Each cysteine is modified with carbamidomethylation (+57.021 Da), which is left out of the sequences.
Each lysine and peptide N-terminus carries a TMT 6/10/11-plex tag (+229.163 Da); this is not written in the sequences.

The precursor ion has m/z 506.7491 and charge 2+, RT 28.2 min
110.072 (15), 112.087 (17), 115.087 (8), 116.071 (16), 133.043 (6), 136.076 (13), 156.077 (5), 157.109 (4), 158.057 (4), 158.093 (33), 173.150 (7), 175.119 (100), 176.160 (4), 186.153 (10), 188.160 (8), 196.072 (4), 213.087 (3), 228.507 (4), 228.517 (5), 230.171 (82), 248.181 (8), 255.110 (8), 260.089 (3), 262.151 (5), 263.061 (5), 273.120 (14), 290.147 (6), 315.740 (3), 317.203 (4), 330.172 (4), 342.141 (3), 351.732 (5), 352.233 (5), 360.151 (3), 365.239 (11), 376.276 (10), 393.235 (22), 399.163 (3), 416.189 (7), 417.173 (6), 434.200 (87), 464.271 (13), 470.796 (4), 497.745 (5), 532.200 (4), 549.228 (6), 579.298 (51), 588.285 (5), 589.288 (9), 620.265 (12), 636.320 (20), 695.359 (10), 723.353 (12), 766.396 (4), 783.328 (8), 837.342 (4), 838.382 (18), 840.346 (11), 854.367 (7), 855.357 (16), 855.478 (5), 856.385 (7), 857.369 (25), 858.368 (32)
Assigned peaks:
  175.119 y1
  290.147 y2
  434.200 y4
  549.228 y5
  620.265 y6
  393.235 b1
  464.271 b2
  579.298 b3
  636.320 b4
  723.353 b5
  838.382 b6
  157.109 y1-H2O
  158.093 y1-NH3
  273.120 y2-NH3
  360.151 y3-NH3
  416.189 y4-H2O
  417.173 y4-NH3
  532.200 y5-NH3
  365.239 a1
  695.359 a5
  497.745 parent-H2O^2+
  260.089 DGS internal
  112.087 R-NH3 immonium
  136.076 Y immonium
  230.171 whole tag
Best match: YADGSDR [confident]
PTMs: only the fixed ones
Calculated mass: 1011.4824 Da
Error: +1.2 ppm
Bonds covered: 6 of 6
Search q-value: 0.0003
Species: Saccharomyces cerevisiae
Neutral mass: 1011.484 Da
Order not shown by the fragments: none

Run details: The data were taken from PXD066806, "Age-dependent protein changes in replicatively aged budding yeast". The sample is from Saccharomyces cerevisiae. The proteins had been digested by trypsin. Measurements were performed with Q Exactive as the instrument.